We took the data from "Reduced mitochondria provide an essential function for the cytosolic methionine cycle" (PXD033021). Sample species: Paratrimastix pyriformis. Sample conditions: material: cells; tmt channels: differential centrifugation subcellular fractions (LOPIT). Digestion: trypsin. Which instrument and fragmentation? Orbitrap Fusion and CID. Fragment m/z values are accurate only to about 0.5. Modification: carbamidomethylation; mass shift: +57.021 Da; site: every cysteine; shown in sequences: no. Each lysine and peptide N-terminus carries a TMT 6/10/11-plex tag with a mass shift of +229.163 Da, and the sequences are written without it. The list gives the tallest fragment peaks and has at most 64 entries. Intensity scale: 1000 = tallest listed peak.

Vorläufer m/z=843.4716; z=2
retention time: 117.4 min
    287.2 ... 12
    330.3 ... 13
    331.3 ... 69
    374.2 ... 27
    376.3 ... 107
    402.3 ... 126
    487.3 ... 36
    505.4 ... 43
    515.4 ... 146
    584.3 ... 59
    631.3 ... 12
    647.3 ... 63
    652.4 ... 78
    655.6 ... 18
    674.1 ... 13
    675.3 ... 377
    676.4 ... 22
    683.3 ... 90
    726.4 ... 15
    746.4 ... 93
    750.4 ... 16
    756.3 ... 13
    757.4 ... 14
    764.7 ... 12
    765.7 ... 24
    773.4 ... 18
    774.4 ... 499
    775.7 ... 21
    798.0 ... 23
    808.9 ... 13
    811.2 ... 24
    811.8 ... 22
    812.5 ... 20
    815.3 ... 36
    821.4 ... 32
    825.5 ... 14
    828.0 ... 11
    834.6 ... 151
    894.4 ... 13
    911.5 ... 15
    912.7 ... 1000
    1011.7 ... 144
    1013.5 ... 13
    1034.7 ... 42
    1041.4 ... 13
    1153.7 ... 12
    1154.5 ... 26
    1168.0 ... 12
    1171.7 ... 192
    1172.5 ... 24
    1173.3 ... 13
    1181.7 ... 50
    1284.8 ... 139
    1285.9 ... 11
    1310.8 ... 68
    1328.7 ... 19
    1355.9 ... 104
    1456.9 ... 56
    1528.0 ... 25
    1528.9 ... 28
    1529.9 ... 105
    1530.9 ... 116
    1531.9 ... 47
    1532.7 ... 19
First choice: TALCVPYFEK, probability 99%
Modified residues: only the fixed ones; Theoretical neutral mass: 1684.9264 Da; Precursor mass error: +1.3 ppm; Explained intensity: 76%; Protein: Oligoendopeptidase f (PAPYR_5209, A0ABQ8UMJ6); Residues the ladder does not order: P6-Y7
Fragment matches: y1 at 376.3, y2 at 505.4, y3 at 652.4, y5 at 912.7, y6 at 1011.7, y7 at 1171.7, y8 at 1284.8, y9 at 1355.9, b1 at 331.3, b2 at 402.3, b3 at 515.4, b4 at 675.3, b5 at 774.4, b7 at 1034.7, b8 at 1181.7, b9 at 1310.8, a2 at 374.2, a4 at 647.3, a5 at 746.4, prec-H2O++ at 834.6, b4 13C at 676.4, y8 13C at 1285.9